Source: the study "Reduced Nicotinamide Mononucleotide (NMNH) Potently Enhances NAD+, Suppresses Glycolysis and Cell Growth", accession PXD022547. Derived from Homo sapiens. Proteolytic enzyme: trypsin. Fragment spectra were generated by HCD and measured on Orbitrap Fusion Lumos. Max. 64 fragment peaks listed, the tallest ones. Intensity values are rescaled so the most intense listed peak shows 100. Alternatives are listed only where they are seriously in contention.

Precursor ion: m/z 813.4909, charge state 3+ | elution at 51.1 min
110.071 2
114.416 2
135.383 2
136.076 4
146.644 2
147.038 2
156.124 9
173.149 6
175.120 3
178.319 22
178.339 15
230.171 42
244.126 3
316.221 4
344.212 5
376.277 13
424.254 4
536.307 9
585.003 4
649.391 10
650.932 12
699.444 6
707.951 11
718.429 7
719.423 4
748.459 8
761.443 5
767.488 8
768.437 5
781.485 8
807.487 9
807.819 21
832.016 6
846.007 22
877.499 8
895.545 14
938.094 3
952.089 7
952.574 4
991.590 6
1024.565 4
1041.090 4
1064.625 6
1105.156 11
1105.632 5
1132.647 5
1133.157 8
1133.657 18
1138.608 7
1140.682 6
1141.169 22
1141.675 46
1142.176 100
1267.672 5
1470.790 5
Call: (tmt)-NLK(tmt)K(tmt)ENFEVLC(cam)K(tmt) [0.99]
Modifications: a TMT 6/10/11-plex tag on the N-terminus, a TMT 6/10/11-plex tag on K3, a TMT 6/10/11-plex tag on K4, carbamidomethylation on C11 and a TMT 6/10/11-plex tag on K12; Chemical formula: C99[13C]16H192N22[15N]4O28S; Theoretical neutral mass: 2437.4538 Da; Matched intensity: 39%; Backbone bonds with an ion: 10 of 11; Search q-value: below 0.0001; Protein's organism: Bos taurus; Measured neutral mass: 2437.451 Da
Peak assignments:
- whole tag, 230.171
- b8(2+), 846.007
- p-NH3(3+), 807.819
- b9(2+), 895.545
- y1, 376.277
- b5(2+), 650.932
- b6(2+), 707.951
- y3, 649.391
- y2, 536.307
- p-H2O(3+), 807.487
- y4, 748.459
- y5, 877.499
- b7(2+), 781.485
- y7, 1138.608
- b10(2+), 952.089
- y10(2+), 991.590
- b6-NH3(2+), 699.444
- b1, 344.212
- y8, 1267.672
- y6, 1024.565
- a1, 316.221